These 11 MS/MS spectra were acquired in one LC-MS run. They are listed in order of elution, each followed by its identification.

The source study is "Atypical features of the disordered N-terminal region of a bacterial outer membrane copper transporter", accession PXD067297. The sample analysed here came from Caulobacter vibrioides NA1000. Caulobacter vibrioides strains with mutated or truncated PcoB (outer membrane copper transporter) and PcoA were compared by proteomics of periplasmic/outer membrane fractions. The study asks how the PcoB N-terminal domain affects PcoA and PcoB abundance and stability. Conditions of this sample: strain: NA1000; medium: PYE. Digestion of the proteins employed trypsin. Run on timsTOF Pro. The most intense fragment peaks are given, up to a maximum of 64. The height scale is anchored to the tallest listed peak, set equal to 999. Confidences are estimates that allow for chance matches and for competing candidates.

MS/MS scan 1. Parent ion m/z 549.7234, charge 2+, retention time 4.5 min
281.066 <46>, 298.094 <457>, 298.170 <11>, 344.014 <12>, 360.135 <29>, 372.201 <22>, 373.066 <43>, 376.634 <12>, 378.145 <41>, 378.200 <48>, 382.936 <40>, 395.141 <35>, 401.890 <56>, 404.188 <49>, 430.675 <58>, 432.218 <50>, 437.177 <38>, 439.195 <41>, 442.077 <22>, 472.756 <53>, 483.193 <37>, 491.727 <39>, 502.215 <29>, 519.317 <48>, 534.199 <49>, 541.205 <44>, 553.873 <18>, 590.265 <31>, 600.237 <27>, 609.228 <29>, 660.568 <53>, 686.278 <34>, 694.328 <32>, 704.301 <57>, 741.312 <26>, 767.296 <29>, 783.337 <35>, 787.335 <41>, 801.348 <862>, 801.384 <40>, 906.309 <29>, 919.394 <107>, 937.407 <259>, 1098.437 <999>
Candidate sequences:
  C(+57.02)HPDANGGDR (0.90)
Chemical formula: C41H63N17O17S | From protein: DnaJ domain protein (CCNA_03105, A0A0H3CDY5)
Labelled peaks: y4 at 404.188, y7 at 704.301, y8 at 801.348, b2 at 298.094, y7-18 at 686.278, y8-18 at 783.337, b9-18 at 906.309, parent-17^2 at 541.205, parent at 1098.437

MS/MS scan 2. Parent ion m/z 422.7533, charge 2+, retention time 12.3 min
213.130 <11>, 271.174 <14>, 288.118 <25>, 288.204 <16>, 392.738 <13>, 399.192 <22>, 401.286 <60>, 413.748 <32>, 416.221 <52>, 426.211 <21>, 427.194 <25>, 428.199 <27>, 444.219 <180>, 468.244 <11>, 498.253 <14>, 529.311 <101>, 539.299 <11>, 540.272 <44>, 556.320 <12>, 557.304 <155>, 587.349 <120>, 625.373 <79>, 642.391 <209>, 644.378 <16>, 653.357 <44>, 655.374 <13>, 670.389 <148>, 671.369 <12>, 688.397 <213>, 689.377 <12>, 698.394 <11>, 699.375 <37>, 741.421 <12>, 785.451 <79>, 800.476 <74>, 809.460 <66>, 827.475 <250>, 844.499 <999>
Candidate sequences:
  RTGEILR (0.99)
Chemical formula: C35H65N13O11 | From protein: ATP-dependent Clp protease ATP-binding subunit ClpX (clpX, B8GX14)
Labelled peaks: y2 at 288.204, y3 at 401.286, y5 at 587.349, y6 at 688.397, b4 at 444.219, b5 at 557.304, b6 at 670.389, y2-17 at 271.174, y6-17 at 671.369, b4-18 at 426.211, b4-17 at 427.194, b5-17 at 540.272, b6-17 at 653.357, a4 at 416.221, a5 at 529.311, a6 at 642.391, parent-18^2 at 413.748, parent at 844.499, int TGE at 288.118

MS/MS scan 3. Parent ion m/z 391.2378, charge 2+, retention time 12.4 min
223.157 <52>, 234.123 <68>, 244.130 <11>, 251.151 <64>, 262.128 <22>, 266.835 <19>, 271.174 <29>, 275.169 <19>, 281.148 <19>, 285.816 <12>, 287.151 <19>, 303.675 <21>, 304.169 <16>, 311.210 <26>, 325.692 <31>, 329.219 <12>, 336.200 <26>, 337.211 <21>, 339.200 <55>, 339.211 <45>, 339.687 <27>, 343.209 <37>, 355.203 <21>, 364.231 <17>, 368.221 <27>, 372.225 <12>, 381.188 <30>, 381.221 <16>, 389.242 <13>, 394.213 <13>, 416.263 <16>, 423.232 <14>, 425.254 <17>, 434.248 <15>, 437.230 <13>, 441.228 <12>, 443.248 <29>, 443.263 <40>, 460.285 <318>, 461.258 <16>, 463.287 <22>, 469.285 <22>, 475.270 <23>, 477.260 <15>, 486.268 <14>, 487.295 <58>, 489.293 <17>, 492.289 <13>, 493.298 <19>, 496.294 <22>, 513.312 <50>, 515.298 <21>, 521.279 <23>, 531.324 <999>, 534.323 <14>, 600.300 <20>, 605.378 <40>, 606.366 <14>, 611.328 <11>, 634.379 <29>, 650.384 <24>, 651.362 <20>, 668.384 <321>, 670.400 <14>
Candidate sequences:
  LHAATLR (0.90)
Chemical formula: C34H60N12O9 | From protein: Proline hydroxylase (CCNA_02573, A0A0H3C9F8)
Labelled peaks: y4 at 460.285, y5 at 531.324, y6 at 668.384, b2 at 251.151, y2-17 at 271.174, y3-17 at 372.225, y4-17 at 443.263, y5-18 at 513.312, y6-18 at 650.384, y6-17 at 651.362, y6-18^2 at 325.692, a2 at 223.157, int AAT at 244.130, int HAAT at 381.188

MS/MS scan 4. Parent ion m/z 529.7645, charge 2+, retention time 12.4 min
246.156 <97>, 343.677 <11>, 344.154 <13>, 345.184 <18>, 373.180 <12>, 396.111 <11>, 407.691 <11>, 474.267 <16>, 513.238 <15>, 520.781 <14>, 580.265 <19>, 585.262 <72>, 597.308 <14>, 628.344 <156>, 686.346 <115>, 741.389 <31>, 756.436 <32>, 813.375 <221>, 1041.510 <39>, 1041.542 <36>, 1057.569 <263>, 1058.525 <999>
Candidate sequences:
  SERPDLDAR (0.90)
Chemical formula: C42H71N15O17 | From protein: Deoxyguanosinetriphosphate triphosphohydrolase-like protein (CCNA_02087, B8GX62)
Labelled peaks: y2 at 246.156, y4 at 474.267, y6 at 686.346, y6^2 at 343.677, b3 at 373.180, b5 at 585.262, b7 at 813.375, y3-17 at 344.154, a3 at 345.184, parent at 1058.525

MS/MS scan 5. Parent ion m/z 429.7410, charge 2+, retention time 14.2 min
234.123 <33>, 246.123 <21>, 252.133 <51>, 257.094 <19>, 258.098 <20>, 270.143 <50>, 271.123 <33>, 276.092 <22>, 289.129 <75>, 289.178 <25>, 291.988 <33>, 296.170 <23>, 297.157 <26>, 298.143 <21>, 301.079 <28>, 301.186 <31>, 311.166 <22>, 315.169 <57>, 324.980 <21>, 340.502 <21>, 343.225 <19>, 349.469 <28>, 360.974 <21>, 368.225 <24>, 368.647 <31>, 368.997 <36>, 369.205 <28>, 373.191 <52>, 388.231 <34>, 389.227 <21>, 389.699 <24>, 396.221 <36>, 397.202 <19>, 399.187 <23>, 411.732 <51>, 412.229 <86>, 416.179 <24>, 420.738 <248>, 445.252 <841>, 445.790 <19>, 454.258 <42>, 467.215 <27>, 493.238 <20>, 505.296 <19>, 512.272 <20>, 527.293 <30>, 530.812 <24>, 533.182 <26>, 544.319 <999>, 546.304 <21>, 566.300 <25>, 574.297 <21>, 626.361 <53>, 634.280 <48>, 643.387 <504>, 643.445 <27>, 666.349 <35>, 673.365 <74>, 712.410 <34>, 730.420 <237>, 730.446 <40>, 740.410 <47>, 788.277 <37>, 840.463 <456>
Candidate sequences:
  QSVVGVNR (0.99)
Chemical formula: C35H63N13O12 | From protein: Methylmalonyl-CoA mutase (CCNA_02459, A0A0H3C9U4)
Labelled peaks: y3 at 388.231, y4 at 445.252, y5 at 544.319, y6 at 643.387, y7 at 730.420, b3 at 315.169, y5-17 at 527.293, y6-17 at 626.361, y7-18 at 712.410, b3-18 at 297.157, b3-17 at 298.143, b4-18 at 396.221, b7-18 at 666.349, parent-18^2 at 420.738

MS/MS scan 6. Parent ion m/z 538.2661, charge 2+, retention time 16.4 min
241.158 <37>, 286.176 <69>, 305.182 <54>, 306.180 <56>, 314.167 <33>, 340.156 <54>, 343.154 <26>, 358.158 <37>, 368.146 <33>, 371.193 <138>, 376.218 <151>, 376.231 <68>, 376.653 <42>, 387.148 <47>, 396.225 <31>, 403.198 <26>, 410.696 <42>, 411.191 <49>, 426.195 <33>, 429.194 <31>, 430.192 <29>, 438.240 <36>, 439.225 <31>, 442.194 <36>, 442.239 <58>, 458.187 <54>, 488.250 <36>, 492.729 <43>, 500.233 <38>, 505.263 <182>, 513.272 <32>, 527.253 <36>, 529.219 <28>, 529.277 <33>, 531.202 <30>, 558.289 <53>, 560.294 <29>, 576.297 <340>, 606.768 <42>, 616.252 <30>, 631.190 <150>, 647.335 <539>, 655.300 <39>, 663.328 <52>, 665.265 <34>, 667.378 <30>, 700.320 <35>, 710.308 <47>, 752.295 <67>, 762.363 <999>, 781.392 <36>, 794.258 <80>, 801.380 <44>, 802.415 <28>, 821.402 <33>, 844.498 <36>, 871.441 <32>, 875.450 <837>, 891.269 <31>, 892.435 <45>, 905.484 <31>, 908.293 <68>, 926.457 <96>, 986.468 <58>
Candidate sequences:
  AELDAAEAASK (0.99)
Chemical formula: C44H74N12O19 | From protein: Zinc ribbon domain protein (CCNA_02211, A0A0H3CA43)
Labelled peaks: y3 at 305.182, y4 at 376.218, y5 at 505.263, y6 at 576.297, y7 at 647.335, y8 at 762.363, y9 at 875.450, b3 at 314.167, b4 at 429.194, b5 at 500.233, b7 at 700.320, y6-18 at 558.289, y10-18 at 986.468, b4-18 at 411.191, a3 at 286.176, int ELD at 358.158, int LDAA at 371.193, int DAAE at 387.148

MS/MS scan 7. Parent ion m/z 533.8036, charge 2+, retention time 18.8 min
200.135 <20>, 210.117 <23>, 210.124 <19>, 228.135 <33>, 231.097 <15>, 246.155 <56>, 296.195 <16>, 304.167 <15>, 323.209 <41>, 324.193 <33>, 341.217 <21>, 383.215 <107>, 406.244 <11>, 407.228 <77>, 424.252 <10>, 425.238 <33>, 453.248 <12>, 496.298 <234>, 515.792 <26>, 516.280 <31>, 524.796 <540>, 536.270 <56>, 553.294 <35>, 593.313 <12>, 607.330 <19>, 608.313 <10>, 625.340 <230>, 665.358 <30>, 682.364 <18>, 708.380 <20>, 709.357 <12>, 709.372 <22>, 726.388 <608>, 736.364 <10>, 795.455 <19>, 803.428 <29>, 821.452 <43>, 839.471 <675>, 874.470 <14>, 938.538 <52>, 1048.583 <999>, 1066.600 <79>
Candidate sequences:
  QVITELHAR (0.99)
Chemical formula: C46H79N15O14 | From protein: 3-isopropylmalate dehydrogenase (leuB, Q9ABN3)
Labelled peaks: y2 at 246.155, y3 at 383.215, y4 at 496.298, y5 at 625.340, y6 at 726.388, y7 at 839.471, y8 at 938.538, b2 at 228.135, b3 at 341.217, b7 at 821.452, y5-18 at 607.330, y5-17 at 608.313, y5-18^2 at 304.167, y6-18 at 708.380, y6-17 at 709.357, b2-18 at 210.124, b3-18 at 323.209, b3-17 at 324.193, b4-18 at 424.252, b4-17 at 425.238, b5-18 at 553.294, b8-18 at 874.470, parent-18^2 at 524.796, parent at 1066.600, int TE at 231.097

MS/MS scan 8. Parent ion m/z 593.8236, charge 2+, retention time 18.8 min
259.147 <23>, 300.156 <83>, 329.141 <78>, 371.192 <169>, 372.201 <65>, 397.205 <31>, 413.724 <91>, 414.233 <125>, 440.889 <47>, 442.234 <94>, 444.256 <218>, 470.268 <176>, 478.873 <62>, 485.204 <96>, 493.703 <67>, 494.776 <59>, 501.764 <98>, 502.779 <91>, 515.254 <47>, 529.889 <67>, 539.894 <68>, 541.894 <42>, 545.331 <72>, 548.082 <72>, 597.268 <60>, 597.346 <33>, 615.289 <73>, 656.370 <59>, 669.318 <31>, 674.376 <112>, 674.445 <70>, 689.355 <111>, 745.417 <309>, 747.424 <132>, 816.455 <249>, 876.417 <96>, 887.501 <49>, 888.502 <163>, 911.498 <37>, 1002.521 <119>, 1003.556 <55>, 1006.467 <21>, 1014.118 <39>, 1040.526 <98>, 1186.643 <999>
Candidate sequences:
  ALDAAAERIEK (0.99)
Chemical formula: C50H87N15O18 | From protein: Cell division protein ZapA (zapA, A0A0H3CCW6)
Labelled peaks: y4 at 545.331, y5 at 674.376, y6 at 745.417, y7 at 816.455, y8 at 887.501, y8^2 at 444.256, y9 at 1002.521, y9^2 at 501.764, b3 at 300.156, b4 at 371.192, b5 at 442.234, b9 at 911.498, b10 at 1040.526, y5-18 at 656.370, a5 at 414.233, parent at 1186.643, int AERI at 470.268

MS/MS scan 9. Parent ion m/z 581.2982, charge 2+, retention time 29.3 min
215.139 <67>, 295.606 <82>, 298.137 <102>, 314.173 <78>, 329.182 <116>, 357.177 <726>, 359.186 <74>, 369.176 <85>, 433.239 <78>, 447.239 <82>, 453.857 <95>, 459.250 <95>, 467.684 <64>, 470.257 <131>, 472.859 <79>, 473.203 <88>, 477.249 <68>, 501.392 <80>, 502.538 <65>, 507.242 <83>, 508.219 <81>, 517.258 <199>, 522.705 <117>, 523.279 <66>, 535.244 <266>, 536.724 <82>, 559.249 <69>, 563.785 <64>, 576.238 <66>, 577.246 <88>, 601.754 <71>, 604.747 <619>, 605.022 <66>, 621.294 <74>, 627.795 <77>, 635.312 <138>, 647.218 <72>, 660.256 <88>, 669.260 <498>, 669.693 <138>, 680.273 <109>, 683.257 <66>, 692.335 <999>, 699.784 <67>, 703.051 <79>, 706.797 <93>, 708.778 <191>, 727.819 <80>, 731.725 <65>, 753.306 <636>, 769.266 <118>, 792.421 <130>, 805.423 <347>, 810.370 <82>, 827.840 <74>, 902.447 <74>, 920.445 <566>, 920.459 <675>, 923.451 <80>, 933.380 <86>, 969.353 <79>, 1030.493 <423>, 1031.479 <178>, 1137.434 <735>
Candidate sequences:
  IQDLGVEMTR (0.90)
Chemical formula: C48H84N14O17S | From protein: DNA-binding transcriptional regulator NtrC (ntrC, A0A0H3C8A1)
Labelled peaks: y5 at 635.312, y6 at 692.335, y7 at 805.423, y8 at 920.445, b3 at 357.177, b4 at 470.257, y8-18 at 902.447, y9-18 at 1030.493, y9-17 at 1031.479, a3 at 329.182

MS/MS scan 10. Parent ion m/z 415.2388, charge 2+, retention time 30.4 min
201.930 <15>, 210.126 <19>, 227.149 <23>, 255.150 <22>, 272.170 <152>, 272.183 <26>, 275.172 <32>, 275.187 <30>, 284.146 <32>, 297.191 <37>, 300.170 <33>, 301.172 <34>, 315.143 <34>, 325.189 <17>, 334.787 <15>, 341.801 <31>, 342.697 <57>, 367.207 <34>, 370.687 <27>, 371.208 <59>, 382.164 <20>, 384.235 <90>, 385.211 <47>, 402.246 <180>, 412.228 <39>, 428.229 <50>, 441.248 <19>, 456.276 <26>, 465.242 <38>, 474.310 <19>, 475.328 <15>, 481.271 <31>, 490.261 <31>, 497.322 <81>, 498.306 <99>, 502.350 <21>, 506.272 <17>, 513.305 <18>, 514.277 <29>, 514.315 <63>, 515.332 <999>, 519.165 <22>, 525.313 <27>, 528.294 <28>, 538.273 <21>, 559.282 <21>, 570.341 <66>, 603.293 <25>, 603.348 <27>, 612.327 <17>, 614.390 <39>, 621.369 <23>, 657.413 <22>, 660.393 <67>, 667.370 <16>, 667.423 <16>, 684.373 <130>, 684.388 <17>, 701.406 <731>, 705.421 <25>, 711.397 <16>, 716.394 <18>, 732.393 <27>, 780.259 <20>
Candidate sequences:
  GAWLQVR (0.85)
Chemical formula: C38H60N12O9 | From protein: Histidinol-phosphatase (CCNA_02335, A0A0H3CA67)
Labelled peaks: y3 at 402.246, y4 at 515.332, y5 at 701.406, b3 at 315.143, b4 at 428.229, y3-18 at 384.235, y4-18 at 497.322, y4-17 at 498.306, y5-17 at 684.388, y5-17^2 at 342.697, b5-18 at 538.273, int WL at 300.170, int AWL at 371.208

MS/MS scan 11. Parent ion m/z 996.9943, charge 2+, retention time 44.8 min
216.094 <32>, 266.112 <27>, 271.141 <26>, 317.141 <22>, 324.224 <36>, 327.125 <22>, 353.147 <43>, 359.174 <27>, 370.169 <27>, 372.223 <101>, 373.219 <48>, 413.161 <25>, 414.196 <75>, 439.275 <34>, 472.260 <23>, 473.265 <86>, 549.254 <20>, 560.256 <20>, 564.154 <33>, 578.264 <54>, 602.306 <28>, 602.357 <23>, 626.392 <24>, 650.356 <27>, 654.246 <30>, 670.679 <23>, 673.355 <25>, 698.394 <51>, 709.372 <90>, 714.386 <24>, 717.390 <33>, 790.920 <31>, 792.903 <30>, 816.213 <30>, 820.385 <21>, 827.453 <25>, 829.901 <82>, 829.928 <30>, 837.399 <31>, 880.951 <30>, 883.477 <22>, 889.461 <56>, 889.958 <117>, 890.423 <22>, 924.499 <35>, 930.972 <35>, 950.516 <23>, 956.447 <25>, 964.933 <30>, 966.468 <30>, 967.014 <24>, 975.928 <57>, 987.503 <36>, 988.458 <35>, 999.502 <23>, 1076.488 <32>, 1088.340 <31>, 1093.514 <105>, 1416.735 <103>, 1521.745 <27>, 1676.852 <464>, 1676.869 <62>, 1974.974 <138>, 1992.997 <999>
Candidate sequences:
  NTTPYPLIENFTETPAGK (0.90)
Chemical formula: C90H137N21O30 | From protein: MviM-like NAD-dependent oxidoreductase (CCNA_02094, A0A0H3CB32)
Labelled peaks: y4 at 372.223, y5 at 473.265, y6 at 602.306, y10 at 1093.514, y13 at 1416.735, y15 at 1676.852, y16^2 at 889.461, b2 at 216.094, b3 at 317.141, b4 at 414.196, y10-17 at 1076.488, y15-18^2 at 829.928, y16-17^2 at 880.951, y17-18^2 at 930.972, int PLI at 324.224, y16^2 M+1 at 889.958